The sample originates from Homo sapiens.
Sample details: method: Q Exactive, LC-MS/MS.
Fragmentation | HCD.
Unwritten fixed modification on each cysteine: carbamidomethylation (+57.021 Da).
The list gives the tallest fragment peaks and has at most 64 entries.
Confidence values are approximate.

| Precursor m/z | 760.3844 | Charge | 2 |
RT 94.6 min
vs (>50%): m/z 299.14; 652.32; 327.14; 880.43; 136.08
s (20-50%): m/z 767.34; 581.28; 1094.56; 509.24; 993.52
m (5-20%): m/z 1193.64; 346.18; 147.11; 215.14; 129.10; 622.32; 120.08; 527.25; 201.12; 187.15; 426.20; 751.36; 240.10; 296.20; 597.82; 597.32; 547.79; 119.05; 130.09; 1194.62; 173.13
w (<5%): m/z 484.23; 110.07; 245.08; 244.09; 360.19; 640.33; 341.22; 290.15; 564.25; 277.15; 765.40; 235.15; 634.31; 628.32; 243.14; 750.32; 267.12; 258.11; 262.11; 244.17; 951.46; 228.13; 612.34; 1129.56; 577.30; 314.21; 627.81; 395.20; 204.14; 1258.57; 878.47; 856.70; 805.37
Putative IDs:
  YYVTIIDAPGHRD	secure
Elemental formula: C69H102N18O21
Matched intensity: 82%
Bond coverage: 9 of 12
Stretches of unproven order: G10-H11, R12-D13
Interpreted peaks: 110.07 (immonium H) | 136.08 (immonium Y) | 173.13 (internal VT-CO) | 187.15 (internal TI-CO) | 201.12 (internal VT) | 215.14 (internal TI) | 290.15 (y2) | 296.20 (internal VTI-H2O) | 299.14 (a2) | 314.21 (internal VTI) | 327.14 (b2) | 426.20 (b3) | 484.23 (y4) | 509.24 (b4-H2O) | 527.25 (b4) | 547.79 (y10^2+) | 564.25 (y5-NH3) | 581.28 (y5) | 597.32 (y11^2+) | 597.82 (y11^2+ 13C) | 612.34 (a5) | 622.32 (b5-H2O) | 634.31 (y6-H2O) | 640.33 (b5) | 652.32 (y6) | 750.32 (y7-NH3) | 767.34 (y7) | 880.43 (y8) | 993.52 (y9) | 1094.56 (y10) | 1193.64 (y11)